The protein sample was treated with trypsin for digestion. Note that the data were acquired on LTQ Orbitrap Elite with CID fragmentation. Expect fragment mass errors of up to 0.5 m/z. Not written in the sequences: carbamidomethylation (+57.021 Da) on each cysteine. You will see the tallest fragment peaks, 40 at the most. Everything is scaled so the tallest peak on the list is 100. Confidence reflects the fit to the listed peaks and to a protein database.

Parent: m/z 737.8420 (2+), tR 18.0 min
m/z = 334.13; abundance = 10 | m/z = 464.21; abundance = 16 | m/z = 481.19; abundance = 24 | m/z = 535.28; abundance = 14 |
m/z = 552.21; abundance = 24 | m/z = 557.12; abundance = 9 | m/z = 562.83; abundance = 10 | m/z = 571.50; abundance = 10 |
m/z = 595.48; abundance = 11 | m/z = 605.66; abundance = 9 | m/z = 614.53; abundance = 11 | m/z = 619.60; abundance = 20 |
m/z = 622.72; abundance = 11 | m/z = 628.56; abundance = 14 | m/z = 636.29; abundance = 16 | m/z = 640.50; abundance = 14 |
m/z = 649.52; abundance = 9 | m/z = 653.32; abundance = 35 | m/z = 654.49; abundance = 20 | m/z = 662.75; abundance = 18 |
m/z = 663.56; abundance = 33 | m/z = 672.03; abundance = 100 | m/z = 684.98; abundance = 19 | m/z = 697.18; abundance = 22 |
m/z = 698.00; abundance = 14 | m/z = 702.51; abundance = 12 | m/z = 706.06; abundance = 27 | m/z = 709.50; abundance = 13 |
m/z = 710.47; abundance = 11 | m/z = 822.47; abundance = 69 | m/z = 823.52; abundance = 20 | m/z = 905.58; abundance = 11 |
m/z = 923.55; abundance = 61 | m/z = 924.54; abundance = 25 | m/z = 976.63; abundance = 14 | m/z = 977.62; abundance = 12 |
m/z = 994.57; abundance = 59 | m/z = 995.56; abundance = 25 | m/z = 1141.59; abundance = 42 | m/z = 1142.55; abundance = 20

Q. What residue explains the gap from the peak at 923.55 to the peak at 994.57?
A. A gap of 71.02 fits alanine (A), residue mass 71.04.

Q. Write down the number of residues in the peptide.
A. 13 residues in total.

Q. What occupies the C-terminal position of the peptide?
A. N = asparagine.

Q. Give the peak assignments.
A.
334.13  y3
481.19  y4
552.21  y5
653.32  y6
622.72  y11++
595.48  b5
709.50  b6
822.47  b7
923.55  b8
994.57  b9
1141.59  b10
571.50  b10++
628.56  b11++
672.03  b12++
464.21  y4-NH3
535.28  y5-NH3
636.29  y6-NH3
905.58  b8-H2O
976.63  b9-H2O
823.52  b7 M+1
924.54  b8 M+1
995.56  b9 M+1
1142.55  b10 M+1

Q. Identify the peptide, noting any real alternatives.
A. MVVQHNLTAM(ox)NSN
Estimated probability: 0.99

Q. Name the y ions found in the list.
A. y3, y4, y5, y6 and y11.

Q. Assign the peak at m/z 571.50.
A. Assignment for m/z 571.50: b10++, i.e. the first 10 residues (MVVQHNLTAM), charge 2+.

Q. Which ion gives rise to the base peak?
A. The peak at m/z 672.03 is b12++: the first 12 residues (MVVQHNLTAMNS), charge 2+.

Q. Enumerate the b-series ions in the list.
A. b5, b6, b7, b8, b9, b10, b11 and b12.